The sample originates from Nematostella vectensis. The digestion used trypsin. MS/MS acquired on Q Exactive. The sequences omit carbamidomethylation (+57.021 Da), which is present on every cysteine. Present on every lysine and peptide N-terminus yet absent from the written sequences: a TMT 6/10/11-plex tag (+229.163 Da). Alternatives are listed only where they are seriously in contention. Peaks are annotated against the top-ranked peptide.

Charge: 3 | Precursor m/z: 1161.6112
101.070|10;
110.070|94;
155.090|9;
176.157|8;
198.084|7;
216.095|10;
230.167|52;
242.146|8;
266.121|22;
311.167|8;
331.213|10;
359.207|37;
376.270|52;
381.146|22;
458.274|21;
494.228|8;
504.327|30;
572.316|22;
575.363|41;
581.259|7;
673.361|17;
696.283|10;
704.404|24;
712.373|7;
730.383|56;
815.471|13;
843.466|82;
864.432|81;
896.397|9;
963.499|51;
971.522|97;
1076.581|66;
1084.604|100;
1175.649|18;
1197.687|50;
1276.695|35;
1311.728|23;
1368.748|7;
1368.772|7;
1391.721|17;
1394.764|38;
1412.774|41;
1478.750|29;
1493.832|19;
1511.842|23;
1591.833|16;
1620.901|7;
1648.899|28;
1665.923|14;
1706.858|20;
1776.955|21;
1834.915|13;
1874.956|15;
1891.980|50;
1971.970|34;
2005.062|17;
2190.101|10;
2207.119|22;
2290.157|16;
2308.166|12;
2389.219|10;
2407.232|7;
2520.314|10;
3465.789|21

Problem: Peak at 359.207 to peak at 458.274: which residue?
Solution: Taking the difference yields 99.067, in agreement with valine (V), residue mass 99.068.

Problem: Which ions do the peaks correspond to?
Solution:
Q immonium 101.070
H immonium 110.070
internal NT-H2O 198.084
internal NT 216.095
whole tag 230.167
internal IQ 242.146
internal HQ 266.121
a1 331.213
b1 359.207
y1 376.270
internal HQD 381.146
b2 458.274
internal HQDL 494.228
y2 504.327
b3 572.316
y3 575.363
b4 673.361
y4 704.404
b5-H2O 712.373
b5 730.383
a6 815.471
b6 843.466
y5 864.432
y6 963.499
b7 971.522
y7 1076.581
b8 1084.604
y8 1175.649
b9 1197.687
y9 1276.695
b10 1311.728
y10 1391.721
b11-H2O 1394.764
b11 1412.774
y11 1478.750
b12-H2O 1493.832
b12 1511.842
y12 1591.833
a13 1620.901
b13 1648.899
y13 1706.858
b14 1776.955
y14 1834.915
b15-NH3 1874.956
b15 1891.980
y15 1971.970
b16 2005.062
b18-NH3 2190.101
b18 2207.119
b19-H2O 2290.157
b19 2308.166
b20-H2O 2389.219
b20 2407.232
b21 2520.314

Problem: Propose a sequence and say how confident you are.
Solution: EVNTGIQLLNTVHQDLSDTVLVCEAQK
How sure: probable

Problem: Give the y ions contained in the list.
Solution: y1, y2, y3, y4, y5, y6, y7, y8, y9, y10, y11, y12, y13, y14 and y15.

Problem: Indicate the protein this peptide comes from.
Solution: Dynein heavy chain, cytoplasmic (NEMVEDRAFT_v1g241316, A7RXA1), residues 4417 to 4443; the same sequence is also encoded elsewhere (other genes: 1).

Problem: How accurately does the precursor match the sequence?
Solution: The calculated m/z comes out at 1161.6237, for an error of -10.7 ppm.